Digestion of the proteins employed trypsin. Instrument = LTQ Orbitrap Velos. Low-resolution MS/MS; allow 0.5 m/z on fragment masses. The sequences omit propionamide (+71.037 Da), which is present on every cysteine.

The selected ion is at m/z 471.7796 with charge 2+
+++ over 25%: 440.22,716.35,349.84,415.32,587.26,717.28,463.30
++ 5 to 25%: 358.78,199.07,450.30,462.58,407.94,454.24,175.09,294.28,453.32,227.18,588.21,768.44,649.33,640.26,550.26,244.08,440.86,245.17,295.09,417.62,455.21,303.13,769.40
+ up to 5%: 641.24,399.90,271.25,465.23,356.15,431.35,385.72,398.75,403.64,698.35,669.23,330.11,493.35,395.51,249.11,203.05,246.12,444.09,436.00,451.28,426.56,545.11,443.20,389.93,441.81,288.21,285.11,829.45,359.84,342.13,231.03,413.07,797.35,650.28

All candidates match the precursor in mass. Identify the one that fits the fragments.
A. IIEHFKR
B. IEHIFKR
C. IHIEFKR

Answer: A, IIEHFKR. Totals of matched b and y ions: 14 for A, 8 for B and 8 for C.

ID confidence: 98%
Peak assignments: y1+ at 175.09; a2+ at 199.07; b2+ at 227.18; y4++ at 294.28; y2+ at 303.13; y5-H2O++ at 349.84; b3+ at 356.15; y5++ at 358.78; y6++ at 415.32; y3+ at 450.30; y3+ isotope at 451.28; p-H2O++ at 462.58; a4+ at 465.23; b4+ at 493.35; y4+ at 587.26; y4+ isotope at 588.21; b5+ at 640.26; b5+ isotope at 641.24; y5-H2O+ at 698.35; y5+ at 716.35; y5+ isotope at 717.28; b6+ at 768.44; b6+ isotope at 769.40; y6+ at 829.45